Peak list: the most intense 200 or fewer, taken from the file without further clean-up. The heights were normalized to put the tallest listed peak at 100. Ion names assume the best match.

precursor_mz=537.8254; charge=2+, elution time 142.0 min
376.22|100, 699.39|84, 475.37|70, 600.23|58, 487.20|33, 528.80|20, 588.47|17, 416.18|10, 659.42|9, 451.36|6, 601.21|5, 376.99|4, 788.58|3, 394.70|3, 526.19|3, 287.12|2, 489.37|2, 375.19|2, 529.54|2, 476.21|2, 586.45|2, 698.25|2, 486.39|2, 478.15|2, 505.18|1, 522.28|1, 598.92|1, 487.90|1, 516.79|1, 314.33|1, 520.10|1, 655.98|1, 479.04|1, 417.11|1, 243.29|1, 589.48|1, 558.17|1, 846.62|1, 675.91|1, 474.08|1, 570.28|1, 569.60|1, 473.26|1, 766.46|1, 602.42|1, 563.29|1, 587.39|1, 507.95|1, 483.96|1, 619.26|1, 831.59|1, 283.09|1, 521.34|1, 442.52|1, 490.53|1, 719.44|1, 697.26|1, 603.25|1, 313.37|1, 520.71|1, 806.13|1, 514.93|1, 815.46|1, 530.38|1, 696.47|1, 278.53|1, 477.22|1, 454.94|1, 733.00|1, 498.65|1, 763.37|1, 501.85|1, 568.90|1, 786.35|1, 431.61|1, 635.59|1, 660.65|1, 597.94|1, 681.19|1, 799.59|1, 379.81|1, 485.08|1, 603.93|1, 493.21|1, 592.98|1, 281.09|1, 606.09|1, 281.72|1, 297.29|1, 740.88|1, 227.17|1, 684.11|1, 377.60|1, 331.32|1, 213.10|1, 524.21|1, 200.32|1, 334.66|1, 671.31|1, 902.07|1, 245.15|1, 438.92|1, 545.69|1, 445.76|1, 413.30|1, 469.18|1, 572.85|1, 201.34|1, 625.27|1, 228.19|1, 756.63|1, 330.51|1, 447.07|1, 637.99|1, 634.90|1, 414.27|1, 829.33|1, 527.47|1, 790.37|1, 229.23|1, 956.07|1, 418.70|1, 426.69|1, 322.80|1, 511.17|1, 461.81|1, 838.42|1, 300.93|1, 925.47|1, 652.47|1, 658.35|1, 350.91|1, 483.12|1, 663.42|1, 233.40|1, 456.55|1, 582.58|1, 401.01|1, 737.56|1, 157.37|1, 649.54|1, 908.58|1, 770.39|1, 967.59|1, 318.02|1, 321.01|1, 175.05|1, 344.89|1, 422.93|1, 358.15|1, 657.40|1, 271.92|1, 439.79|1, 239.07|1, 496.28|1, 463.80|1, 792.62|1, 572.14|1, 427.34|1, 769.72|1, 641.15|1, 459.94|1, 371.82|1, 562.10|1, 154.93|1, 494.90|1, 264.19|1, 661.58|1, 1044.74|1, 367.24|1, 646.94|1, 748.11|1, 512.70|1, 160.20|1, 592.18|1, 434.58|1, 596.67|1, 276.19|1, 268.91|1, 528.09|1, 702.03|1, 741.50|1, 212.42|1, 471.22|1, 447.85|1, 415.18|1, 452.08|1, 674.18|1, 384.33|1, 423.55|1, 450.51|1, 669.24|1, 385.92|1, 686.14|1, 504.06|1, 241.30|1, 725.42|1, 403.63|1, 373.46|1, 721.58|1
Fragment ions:
- y1, 376.22
- b6, 699.39
- y2, 475.37
- b5, 600.23
- b4, 487.20
- parent-18(2+), 528.80
- y3, 588.47
- b3, 416.18
- y4, 659.42
- y6(2+), 451.36
- b5 M+1, 601.21
- y5, 788.58
- y5(2+), 394.70
- b2, 287.12
- y2 M+1, 476.21
- b3 M+1, 417.11
- y3 M+1, 589.48
Putative peptide: (ac)-MIEALVK(tmt)
Confidence in the match: very high, 99%
Other candidates: nothing close
Calculated mass: 1073.6358 Da | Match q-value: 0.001 | Protein's organism: Paratrimastix pyriformis | Observed mass: 1073.636 Da | Order not fixed by the main ion series: none

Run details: Source organism: Paratrimastix pyriformis. Experimental condition: material: cells; tmt channels: differential centrifugation subcellular fractions (LOPIT). Digestion enzyme: trypsin. Data were collected with CID fragmentation on Orbitrap Fusion. The fragment scans are low resolution (about ±0.5 m/z).